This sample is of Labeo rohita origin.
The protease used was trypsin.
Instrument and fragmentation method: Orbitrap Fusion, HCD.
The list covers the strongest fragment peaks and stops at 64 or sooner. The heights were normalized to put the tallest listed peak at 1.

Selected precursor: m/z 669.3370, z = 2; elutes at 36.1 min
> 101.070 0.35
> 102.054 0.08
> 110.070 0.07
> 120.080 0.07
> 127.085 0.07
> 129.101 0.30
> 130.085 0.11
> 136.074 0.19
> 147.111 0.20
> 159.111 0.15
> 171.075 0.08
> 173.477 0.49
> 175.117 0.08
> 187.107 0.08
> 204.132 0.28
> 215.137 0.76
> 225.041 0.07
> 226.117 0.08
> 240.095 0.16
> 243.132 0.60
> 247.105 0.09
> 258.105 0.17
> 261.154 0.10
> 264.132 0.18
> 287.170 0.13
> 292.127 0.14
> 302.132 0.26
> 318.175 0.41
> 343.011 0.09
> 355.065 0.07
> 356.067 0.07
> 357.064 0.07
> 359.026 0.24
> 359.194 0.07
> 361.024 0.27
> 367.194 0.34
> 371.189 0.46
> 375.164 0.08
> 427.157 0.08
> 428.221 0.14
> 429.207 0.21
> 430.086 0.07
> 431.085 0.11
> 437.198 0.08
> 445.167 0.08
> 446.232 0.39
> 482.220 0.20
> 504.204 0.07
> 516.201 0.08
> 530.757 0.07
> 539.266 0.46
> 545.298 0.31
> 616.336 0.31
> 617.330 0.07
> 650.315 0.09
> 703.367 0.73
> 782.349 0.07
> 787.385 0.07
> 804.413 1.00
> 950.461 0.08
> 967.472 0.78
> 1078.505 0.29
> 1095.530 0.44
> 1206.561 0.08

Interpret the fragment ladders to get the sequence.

With m/z 669.3370 and charge 2+, the precursor has a neutral mass of 1336.659 Da.

Beginning at water plus a proton (19.018), read the y ions from the C-terminus:
y1 147.111: +128.093 = K
y2 261.154: +114.043 = N
y3 318.175: +57.021 = G
y4 446.232: +128.057 = Q
y5 545.298: +99.066 = V
y6 616.336: +71.038 = A
y7 703.367: +87.031 = S
y8 804.413: +101.046 = T
y9 967.472: +163.059 = Y
y10 1095.530: +128.058 = Q
From the final y ion to the full peptide (MH+): 242.14 = possibly E + L/I, or K + N (order not shown)

b series, read from the N-terminus, starting from a proton (1.007):
b2 243.132: +242.125 = possibly E + L/I, or K + N (order not shown)
b3 371.189: +128.057 = Q

Reading, N- to C-terminus: [242.125]QYTSAVQGNK (unresolved stretches are given as masses).

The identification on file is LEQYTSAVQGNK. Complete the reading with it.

- LE: calculated 242.127, observed 242.125
Whole peptide: calculated 1336.662 Da, measured 1336.659.

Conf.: 99%
Peaks accounted for:
immonium Q: 101.070
immonium E: 102.054
y1-H2O: 129.101
y1-NH3: 130.085
immonium Y: 136.074
y1: 147.111
a2: 215.137
internal EQ-H2O: 240.095
b2: 243.132
internal EQ: 258.105
y2: 261.154
internal QY-CO: 264.132
internal QY: 292.127
y3: 318.175
b3: 371.189
y4-H2O: 428.221
y4-NH3: 429.207
y4: 446.232
y10-H2O^2: 539.266
y5: 545.298
y6: 616.336
y7: 703.367
y8-NH3: 787.385
y8: 804.413
y9: 967.472
y10-NH3: 1078.505
y10: 1095.530
y11-H2O: 1206.561